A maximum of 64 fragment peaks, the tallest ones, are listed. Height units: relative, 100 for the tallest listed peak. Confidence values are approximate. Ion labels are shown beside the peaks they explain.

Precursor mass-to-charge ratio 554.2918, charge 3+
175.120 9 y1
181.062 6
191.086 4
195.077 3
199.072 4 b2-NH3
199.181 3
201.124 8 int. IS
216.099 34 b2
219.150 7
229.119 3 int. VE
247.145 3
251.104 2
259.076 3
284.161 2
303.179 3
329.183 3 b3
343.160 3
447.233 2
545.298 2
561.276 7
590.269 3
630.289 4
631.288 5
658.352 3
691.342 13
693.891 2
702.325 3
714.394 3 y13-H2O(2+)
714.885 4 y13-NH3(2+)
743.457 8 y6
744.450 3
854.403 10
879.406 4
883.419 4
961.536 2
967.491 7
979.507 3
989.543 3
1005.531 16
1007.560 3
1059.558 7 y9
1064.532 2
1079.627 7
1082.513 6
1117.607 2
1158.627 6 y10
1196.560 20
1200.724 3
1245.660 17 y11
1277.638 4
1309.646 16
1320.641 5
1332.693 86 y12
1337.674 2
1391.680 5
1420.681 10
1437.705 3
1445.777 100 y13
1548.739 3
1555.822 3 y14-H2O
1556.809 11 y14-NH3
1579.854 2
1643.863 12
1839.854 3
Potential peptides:
  SQISSVNSDVEALRR: high
PTMs: none
Theoretical neutral mass: 1659.8540 Da
Matched intensity: 55%
Backbone bonds with an ion: 7 of 14
Observed mass: 1659.854 Da
Residues whose order the peaks leave open: S1-Q2, N7-D9, V10-R14

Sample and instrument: Source species: Homo sapiens. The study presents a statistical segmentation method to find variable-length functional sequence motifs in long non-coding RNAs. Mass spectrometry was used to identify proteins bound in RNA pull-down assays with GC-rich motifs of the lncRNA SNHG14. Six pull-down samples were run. Enzyme used for proteolysis: trypsin. Run on Orbitrap Exploris 480. Multiply charged fragments may be listed at their singly charged m/z, since the data were charge-deconvoluted.